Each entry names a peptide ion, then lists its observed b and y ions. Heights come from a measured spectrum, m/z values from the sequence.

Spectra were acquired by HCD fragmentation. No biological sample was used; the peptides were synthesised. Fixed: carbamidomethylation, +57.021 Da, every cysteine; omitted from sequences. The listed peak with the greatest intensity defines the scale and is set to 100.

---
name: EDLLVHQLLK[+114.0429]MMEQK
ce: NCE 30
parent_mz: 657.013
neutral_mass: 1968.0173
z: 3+
mz: [147.113, 245.077, 275.171, 358.161, 404.214, 454.720, 471.245, 511.262, 535.254, 570.313, 631.833, 652.372, 666.295, 700.363, 707.372, 749.897, 806.439, 835.431, 862.981, 908.433, 920.495, 948.515, 1021.517, 1061.599, 1134.601, 1262.660]
I: [21, 46, 34, 31, 19, 24, 9, 18, 46, 4, 5, 5, 100, 86, 7, 75, 64, 12, 57, 76, 27, 21, 26, 27, 12, 13]
assignment: ["y1", "b2", "y2", "b3", "y3", "y6++", "b4", "y7++", "y4", "b5", "y9++", "b10++", "y5", "y10++", "b6", "y11++", "y12++", "b7", "y13++", "y6", "y14++", "b8", "y7", "b9", "y8", "y9"]

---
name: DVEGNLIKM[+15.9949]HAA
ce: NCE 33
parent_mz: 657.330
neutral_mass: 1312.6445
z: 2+
mz: [161.092, 215.103, 298.151, 344.145, 400.228, 401.167, 445.186, 457.250, 485.761, 515.210, 550.282, 573.281, 577.287, 612.806, 628.294, 686.365, 741.378, 799.449, 869.473, 913.492, 970.514, 1016.508, 1099.556, 1153.567]
I: [18, 100, 45, 22, 4, 8, 28, 6, 24, 14, 33, 44, 20, 13, 27, 31, 7, 14, 2, 7, 19, 9, 12, 2]
assignment: ["y2", "b2", "y3", "b3", "y7++", "b4", "y4", "y8++", "y9++", "b5", "y10++", "y5", "b10++", "b11++", "b6", "y6", "b7", "y7", "b8", "y8", "y9", "b9", "y10", "b10"]

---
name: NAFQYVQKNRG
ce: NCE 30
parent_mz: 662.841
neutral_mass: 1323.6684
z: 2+
mz: [186.087, 232.140, 333.156, 346.183, 432.738, 461.214, 474.278, 496.767, 570.301, 602.337, 605.820, 624.278, 701.405, 723.346, 864.469, 992.527, 1139.596]
I: [59, 6, 63, 22, 6, 16, 30, 15, 82, 57, 23, 13, 59, 6, 100, 73, 34]
assignment: ["b2", "y2", "b3", "y3", "y7++", "b4", "y4", "y8++", "y9++", "y5", "y10++", "b5", "y6", "b6", "y7", "y8", "y9"]

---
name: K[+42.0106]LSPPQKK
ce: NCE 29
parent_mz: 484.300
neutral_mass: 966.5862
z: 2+
mz: [147.113, 275.208, 284.197, 371.229, 500.319, 597.372, 684.404, 797.488]
I: [12, 7, 35, 27, 9, 53, 100, 15]
assignment: ["y1", "y2", "b2", "b3", "y4", "y5", "y6", "y7"]

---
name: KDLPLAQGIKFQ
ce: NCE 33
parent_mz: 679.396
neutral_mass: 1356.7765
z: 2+
mz: [147.076, 244.129, 294.145, 357.213, 412.237, 422.240, 454.266, 501.293, 535.324, 557.835, 567.350, 592.345, 606.361, 638.387, 720.404, 766.446, 791.441, 823.467, 904.525, 936.551, 1001.578, 1064.646, 1114.662, 1211.715, 1229.689]
I: [100, 40, 76, 90, 6, 57, 7, 21, 9, 11, 16, 39, 43, 20, 10, 17, 27, 20, 10, 49, 74, 20, 10, 7, 11]
assignment: ["y1", "b2", "y2", "b3", "b8++", "y3", "b4", "y9++", "y4", "y10++", "b5", "y5", "b11++", "b6", "y6", "b7", "y7", "b8", "y8", "b9", "y9", "b10", "y10", "b11", "y11"]

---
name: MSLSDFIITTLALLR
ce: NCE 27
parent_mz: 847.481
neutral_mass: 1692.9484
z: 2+
mz: [175.119, 219.080, 288.203, 401.287, 472.324, 534.223, 585.408, 681.291, 686.456, 787.504, 794.375, 900.588, 1013.672, 1160.740, 1275.767, 1362.799, 1475.883]
I: [5, 10, 5, 4, 13, 8, 5, 10, 17, 58, 4, 100, 61, 33, 26, 38, 5]
assignment: ["y1", "b2", "y2", "y3", "y4", "b5", "y5", "b6", "y6", "y7", "b7", "y8", "y9", "y10", "y11", "y12", "y13"]

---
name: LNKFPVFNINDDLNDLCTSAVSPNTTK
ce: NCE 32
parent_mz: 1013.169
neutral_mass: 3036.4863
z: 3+
mz: [147.113, 228.134, 248.160, 349.208, 356.229, 463.251, 503.298, 560.304, 600.350, 647.336, 699.419, 709.359, 746.404, 817.441, 846.487, 880.436, 904.473, 936.978, 960.530, 1005.521, 1073.614, 1165.552, 1278.636, 1302.684, 1393.663, 1417.711, 1507.706, 1530.795, 1620.790]
I: [4, 16, 7, 12, 15, 7, 41, 92, 4, 100, 13, 2, 37, 32, 9, 5, 57, 2, 8, 54, 5, 47, 12, 3, 9, 5, 8, 2, 1]
assignment: ["y1", "b2", "y2", "y3", "b3", "y4", "b4", "y5", "b5", "y6", "b6", "b12++", "y7", "y8", "b7", "b15++", "y9", "b16++", "b8", "y10", "b9", "y11", "y12", "b11", "y13", "b12", "y14", "b13", "y15"]

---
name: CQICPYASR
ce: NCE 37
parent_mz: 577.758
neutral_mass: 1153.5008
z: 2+
mz: [175.119, 262.151, 289.096, 297.156, 333.188, 377.171, 402.181, 496.251, 593.304, 753.335, 866.419, 994.477]
I: [15, 7, 79, 5, 8, 4, 18, 10, 100, 87, 75, 5]
assignment: ["y1", "y2", "b2", "y5++", "y3", "y6++", "b3", "y4", "y5", "y6", "y7", "y8"]